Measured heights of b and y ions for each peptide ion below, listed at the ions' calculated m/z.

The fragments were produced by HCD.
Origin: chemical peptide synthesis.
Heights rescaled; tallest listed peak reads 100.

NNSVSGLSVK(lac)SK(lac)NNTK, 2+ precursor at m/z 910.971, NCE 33
147.113 14 y1
229.093 80 b2
248.160 13 y2
316.125 41 b3
362.203 8 y3
476.246 34 y4
676.362 26 y5
763.394 75 y6
963.511 57 y7
1062.579 29 y8
1149.611 93 y9
1262.695 16 y10
1319.717 45 y11
1406.749 100 y12
1505.817 20 y13
1592.849 12 y14

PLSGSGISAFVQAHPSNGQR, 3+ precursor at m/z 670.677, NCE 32
175.119 100 y1
211.144 52 b2
298.176 22 b3
303.178 4 y2
329.667 2 y6++
355.198 20 b4
360.199 4 y3
499.251 6 b6
547.279 2 y10++
561.274 14 y5
612.335 5 b7
658.327 99 y6
699.847 12 y13++
756.389 3 y14++
770.404 10 b9
784.900 1 y15++
795.386 17 y7
828.416 10 y16++
854.426 4 b18++
856.927 21 y17++
866.423 19 y8
900.443 13 y18++
917.473 6 b10
918.455 4 b19++
956.985 8 y19++
994.481 11 y9
1093.550 6 y10
1240.618 2 y11
1398.687 10 y13

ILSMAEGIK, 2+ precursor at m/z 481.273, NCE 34
147.113 36 y1
227.175 14 b2
260.197 6 y2
314.207 6 b3
317.218 24 y3
446.261 12 y4
517.298 17 y5
648.339 7 y6
702.349 3 b7
735.371 100 y7
848.455 30 y8

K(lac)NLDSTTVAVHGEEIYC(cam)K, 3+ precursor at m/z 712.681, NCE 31
147.113 33 y1
307.143 3 y2
315.166 100 b2
428.250 33 b3
466.240 4 b8++
543.277 3 b4
567.766 9 y9++
583.291 25 y4
603.285 2 y10++
630.309 11 b5
1002.510 11 b9
1035.456 5 y8
1821.869 1 y16

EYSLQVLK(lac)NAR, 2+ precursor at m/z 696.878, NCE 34
175.119 37 y1
246.156 15 y2
293.113 16 b2
337.203 3 y5++
360.199 29 y3
380.145 12 b3
493.229 2 b4
560.315 52 y4
621.288 4 b5
673.399 98 y5
772.468 99 y6
900.526 100 y7
1013.610 29 y8
1100.642 61 y9

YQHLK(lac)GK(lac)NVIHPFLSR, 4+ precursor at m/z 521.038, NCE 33
175.119 6 y1
215.098 1 b3++
262.151 3 y2
292.129 2 b2
310.182 26 y5++
375.235 10 y3
378.711 18 y6++
429.188 25 b3
435.253 2 y7++
484.787 6 y8++
500.267 2 b7++
513.960 3 y12+++
522.303 13 y4
541.809 14 y9++
542.272 9 b4
557.288 5 b8++
597.341 9 y14+++
606.822 2 b9++
607.333 4 b14+++
619.356 100 y5
636.344 2 b15+++
640.027 1 y15+++
641.867 8 y10++
670.378 17 y11++
742.388 7 b5
756.415 36 y6
770.436 5 y12++
799.410 7 b6
826.978 3 y13++
869.499 19 y7
968.568 3 y8
999.526 3 b7
1082.611 4 y9
1113.569 3 b8
1212.637 3 b9
1339.748 2 y11

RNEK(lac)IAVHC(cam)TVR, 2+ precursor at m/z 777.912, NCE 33
175.119 100 y1
271.151 17 b2
274.187 10 y2
375.235 13 y3
400.194 38 b3
510.783 32 b8++
600.310 11 b4
784.431 17 b6
883.500 70 b7
1020.559 30 b8

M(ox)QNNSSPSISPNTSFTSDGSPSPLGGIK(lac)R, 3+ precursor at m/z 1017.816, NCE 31
175.119 20 y1
273.174 1 y4++
276.101 7 b2
375.235 18 y2
390.144 2 b3
406.753 20 y7++
450.269 3 y8++
488.319 4 y3
498.795 37 y9++
504.187 12 b4
542.311 1 y10++
545.341 4 y4
570.822 2 y11++
591.219 7 b5
602.362 40 y5
628.336 2 y12++
671.852 6 y13++
678.251 10 b6
715.446 2 y6
722.376 8 y14++
775.304 2 b7
795.910 1 y15++
812.499 40 y7
839.426 1 y16++
862.336 5 b8
899.531 12 y8
975.420 13 b9
995.497 11 y19++
996.584 100 y9
1039.013 6 y20++
1062.452 6 b10
1083.616 3 y10
1140.637 18 y11
1187.598 5 y23++
1255.664 8 y12
1273.548 1 b12
1342.696 18 y13
1443.744 11 y14
1590.812 4 y15
1677.844 1 y16
1778.892 2 y17
1892.935 1 y18
1989.988 1 y19

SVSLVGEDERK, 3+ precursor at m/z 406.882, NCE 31
147.113 57 y1
187.108 48 b2
274.140 5 b3
274.145 5 y4++
303.214 6 y2
338.667 4 y5++
367.177 27 y6++
387.224 1 b4
416.712 71 y7++
432.257 23 y3
473.254 15 y8++
516.770 100 y9++
547.283 12 y4
566.304 5 y10++
676.326 10 y5
733.348 89 y6
832.416 57 y7

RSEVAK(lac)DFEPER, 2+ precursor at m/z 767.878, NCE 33
175.119 60 y1
373.183 9 b3
401.214 69 y3
472.251 4 b4
530.257 4 y4
543.289 4 b5
677.325 89 y5
743.405 11 b6
792.352 5 y6
858.432 100 b7
992.468 5 y7
1005.500 11 b8
1063.505 11 y8
1134.543 75 b9
1162.574 13 y9
1291.616 6 y10
1360.638 28 b11
1378.649 23 y11

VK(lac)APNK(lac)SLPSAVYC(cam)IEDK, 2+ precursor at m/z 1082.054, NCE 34
147.113 23 y1
262.140 14 y2
300.192 100 b2
371.229 72 b3

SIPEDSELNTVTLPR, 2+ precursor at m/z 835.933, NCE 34
175.119 72 y1
201.123 22 b2
272.172 79 y2
385.256 17 y3
486.303 50 y4
585.372 29 y5
686.420 42 y6
735.875 61 y13++
800.462 81 y7
913.547 88 y8
985.447 8 b9
1042.589 38 y9
1129.621 62 y10
1244.648 100 y11
1373.691 47 y12
1470.743 72 y13

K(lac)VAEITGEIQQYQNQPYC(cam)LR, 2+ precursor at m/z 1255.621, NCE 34
175.119 41 y1
288.203 25 y2
300.192 84 b2
371.229 100 b3
500.271 75 b4
613.356 19 b5
714.403 13 b6

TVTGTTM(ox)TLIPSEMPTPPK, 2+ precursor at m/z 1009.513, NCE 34
147.113 38 y1
201.123 36 b2
244.166 35 y2
302.171 100 b3
341.218 49 y3
561.288 18 b6
1035.539 91 b10